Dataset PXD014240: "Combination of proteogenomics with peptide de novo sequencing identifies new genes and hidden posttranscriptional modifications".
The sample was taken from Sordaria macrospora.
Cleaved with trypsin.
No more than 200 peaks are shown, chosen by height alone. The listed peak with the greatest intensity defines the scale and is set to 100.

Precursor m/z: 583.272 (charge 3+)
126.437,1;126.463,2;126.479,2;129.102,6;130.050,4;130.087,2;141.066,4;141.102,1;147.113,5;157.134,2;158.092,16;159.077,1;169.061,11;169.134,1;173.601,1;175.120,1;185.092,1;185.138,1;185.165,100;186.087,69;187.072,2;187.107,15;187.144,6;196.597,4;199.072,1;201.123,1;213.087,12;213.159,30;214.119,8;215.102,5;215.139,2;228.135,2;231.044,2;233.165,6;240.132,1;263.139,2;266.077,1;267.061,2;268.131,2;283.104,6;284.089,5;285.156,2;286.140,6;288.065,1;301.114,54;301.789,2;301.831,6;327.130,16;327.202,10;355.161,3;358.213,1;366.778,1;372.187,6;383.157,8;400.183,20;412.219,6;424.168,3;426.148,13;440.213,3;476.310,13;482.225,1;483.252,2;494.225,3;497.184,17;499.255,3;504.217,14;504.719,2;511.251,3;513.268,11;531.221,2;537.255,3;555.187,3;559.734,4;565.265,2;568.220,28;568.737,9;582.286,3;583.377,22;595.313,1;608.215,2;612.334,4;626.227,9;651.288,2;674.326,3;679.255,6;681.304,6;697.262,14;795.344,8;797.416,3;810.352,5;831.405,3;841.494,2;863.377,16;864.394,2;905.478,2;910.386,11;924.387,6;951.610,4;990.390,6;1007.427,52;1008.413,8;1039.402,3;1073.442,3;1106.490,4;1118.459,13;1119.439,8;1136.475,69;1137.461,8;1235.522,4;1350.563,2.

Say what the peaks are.
y1 +K at 147.11, y2 +C[Glutathione] at 555.19, y3 +A at 626.23, y4 +A at 697.26, y5 +L at 810.35, y6 +N at 924.39, y7 +D at 1039.40, y8 +P at 1136.48, y8++ at 568.74, y9 +V at 1235.52, y10 +D at 1350.56, b2 +IV at 213.16, b3 +N at 327.20, b5 +AD at 513.27, b6 +V at 612.33, y1-H2O at 129.10, y1-NH3 at 130.09, y3-H2O at 608.22, y4-H2O at 679.26, y8-H2O at 1118.46, y8-NH3 at 1119.44, y8-H2O++ at 559.73, b6-NH3 at 595.31, a2 at 185.17, int VNA at 285.16, int ADV at 286.14, int NAD at 301.11, int PDN at 327.13, int VNAD at 400.18, int PDNL at 440.21, int PDNLA at 511.25, int PDNLAA at 582.29

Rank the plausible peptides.
IVNADVPDNLAAC[Glutathione]K (confidence 90%)

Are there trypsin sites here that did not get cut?
Zero missed sites.

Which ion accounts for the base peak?
m/z 185.165 is identified as a2, representing the first 2 residues (IV), charge 1+, minus CO.

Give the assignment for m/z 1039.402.
m/z 1039.402 is assigned as y7, that is, the last 7 residues (DNLAACK), charge 1+.

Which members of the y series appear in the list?
y1, y2, y3, y4, y5, y6, y7, y8, y9 and y10.